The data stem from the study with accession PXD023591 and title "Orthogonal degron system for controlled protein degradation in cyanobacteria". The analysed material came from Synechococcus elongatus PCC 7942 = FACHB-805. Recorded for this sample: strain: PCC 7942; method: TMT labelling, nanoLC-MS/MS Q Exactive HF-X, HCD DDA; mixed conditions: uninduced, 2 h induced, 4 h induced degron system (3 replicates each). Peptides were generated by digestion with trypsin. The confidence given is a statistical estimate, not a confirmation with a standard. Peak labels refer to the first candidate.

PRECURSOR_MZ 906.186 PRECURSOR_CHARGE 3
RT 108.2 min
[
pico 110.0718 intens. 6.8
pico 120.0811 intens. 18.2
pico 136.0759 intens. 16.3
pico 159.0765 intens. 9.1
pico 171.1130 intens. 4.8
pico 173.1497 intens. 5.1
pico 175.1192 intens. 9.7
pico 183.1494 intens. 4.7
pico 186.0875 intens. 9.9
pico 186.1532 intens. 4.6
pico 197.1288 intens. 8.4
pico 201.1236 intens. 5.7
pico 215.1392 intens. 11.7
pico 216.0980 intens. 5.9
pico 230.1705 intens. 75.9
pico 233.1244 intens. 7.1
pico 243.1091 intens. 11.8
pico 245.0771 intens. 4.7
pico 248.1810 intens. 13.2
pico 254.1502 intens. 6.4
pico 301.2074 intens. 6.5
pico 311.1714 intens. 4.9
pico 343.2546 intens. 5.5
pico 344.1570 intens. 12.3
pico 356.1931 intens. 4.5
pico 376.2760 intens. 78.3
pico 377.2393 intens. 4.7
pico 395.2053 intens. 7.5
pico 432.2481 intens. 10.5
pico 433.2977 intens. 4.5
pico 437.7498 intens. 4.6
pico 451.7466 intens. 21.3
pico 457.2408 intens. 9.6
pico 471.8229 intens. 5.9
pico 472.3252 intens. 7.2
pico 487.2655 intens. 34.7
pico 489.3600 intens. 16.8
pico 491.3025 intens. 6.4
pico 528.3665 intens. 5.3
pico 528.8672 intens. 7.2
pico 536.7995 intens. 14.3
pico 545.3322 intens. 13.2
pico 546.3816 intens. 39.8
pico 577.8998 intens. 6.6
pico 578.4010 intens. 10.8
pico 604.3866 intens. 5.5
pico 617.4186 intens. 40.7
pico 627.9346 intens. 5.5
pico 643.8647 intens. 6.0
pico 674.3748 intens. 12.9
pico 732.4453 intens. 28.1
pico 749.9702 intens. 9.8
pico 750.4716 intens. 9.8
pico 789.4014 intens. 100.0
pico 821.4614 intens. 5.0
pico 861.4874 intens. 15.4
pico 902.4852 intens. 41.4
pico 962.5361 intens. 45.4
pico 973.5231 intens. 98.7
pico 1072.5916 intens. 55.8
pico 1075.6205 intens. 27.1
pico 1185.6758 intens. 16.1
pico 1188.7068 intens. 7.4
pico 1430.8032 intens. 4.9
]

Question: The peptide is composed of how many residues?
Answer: Number of residues: 22.

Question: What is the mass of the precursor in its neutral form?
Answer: 2715.536 Da = 3 × (m/z − 1.00728).

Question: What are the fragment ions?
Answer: 376.2760 y1, 489.3600 y2, 546.3816 y3, 617.4186 y4, 732.4453 y5, 861.4874 y6, 962.5361 y7, 1075.6205 y8, 1188.7068 y9, 1430.8032 y12, 301.2074 b1, 432.2481 b2, 545.3322 b3, 674.3748 b4, 789.4014 b5, 902.4852 b6, 973.5231 b7, 1072.5916 b8, 1185.6758 b9, 159.0765 int. TG, 171.1130 int. AV, 186.0875 int. GQ, 197.1288 int. LT-H2O, 215.1392 int. LT, 216.0980 int. TGG, 243.1091 int. GGQ, 245.0771 int. ED, 344.1570 int. TGGQ, 356.1931 int. GGQL, 230.1705 intact tag

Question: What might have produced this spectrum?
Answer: (tmt)-AMLEDIAVLTGGQLITEDAGLK(tmt) - high

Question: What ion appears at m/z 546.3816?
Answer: m/z 546.3816, ion y3, the last 3 residues (GLK), charge 1+.

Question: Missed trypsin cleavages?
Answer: None present.

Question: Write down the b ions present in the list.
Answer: b1, b2, b3, b4, b5, b6, b7, b8 and b9.

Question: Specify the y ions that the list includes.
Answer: y1, y2, y3, y4, y5, y6, y7, y8, y9 and y12.